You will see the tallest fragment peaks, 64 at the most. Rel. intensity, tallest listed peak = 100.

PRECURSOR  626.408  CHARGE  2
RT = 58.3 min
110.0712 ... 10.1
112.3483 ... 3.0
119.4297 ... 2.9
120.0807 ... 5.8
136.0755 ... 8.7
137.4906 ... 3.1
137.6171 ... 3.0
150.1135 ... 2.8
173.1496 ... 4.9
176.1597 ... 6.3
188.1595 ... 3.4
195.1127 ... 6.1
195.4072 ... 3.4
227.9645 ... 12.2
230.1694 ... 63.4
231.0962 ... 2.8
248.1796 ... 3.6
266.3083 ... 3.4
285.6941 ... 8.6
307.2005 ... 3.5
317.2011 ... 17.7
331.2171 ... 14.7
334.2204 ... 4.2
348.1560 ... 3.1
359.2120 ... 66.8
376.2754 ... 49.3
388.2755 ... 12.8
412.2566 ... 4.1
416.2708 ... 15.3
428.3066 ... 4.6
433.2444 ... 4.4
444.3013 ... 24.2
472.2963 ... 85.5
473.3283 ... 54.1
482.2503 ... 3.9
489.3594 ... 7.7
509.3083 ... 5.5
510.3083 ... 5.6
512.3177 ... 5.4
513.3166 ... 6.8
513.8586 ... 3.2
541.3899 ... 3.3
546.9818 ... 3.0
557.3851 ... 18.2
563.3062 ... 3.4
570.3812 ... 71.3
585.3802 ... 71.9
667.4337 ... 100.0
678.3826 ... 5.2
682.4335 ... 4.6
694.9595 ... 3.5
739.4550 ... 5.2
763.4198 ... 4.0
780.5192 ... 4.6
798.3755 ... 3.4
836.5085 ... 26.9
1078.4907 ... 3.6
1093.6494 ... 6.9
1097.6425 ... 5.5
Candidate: (+229.16)-ELLPPPK(+229.16)
Estimated confidence: 0.99
Lower-ranked matches: nothing close
PTMs: a TMT 6/10/11-plex tag on the N-terminus and a TMT 6/10/11-plex tag on K7
Chemical formula: C54[13C]8H104N10[15N]2O14
Intensity explained: 71%
Bonds covered: 6 of 6
Marked peaks:
ion	m/z
y1	376.2754
y2	473.3283
y3	570.3812
y4	667.4337
y4++	334.2204
y5	780.5192
b1	359.2120
b2	472.2963
b3	585.3802
b4	682.4335
a1	331.2171
a2	444.3013
a3	557.3851
internal PP	195.1127
cleaved tag	230.1694

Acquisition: Organism(s): Drosophila melanogaster. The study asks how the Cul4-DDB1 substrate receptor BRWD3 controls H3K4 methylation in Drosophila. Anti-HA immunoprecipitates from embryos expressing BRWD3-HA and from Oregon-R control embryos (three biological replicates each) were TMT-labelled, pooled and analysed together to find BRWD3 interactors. Recorded for this sample: material: embryos; time: 18-24 h after egg laying; extract: anti-HA immunoprecipitation; mixed conditions: BRWD3-HA IP and Oregon-R control IP, 3 replicates each. Digestion was done with trypsin. Spectra were recorded on Orbitrap Fusion using HCD fragmentation.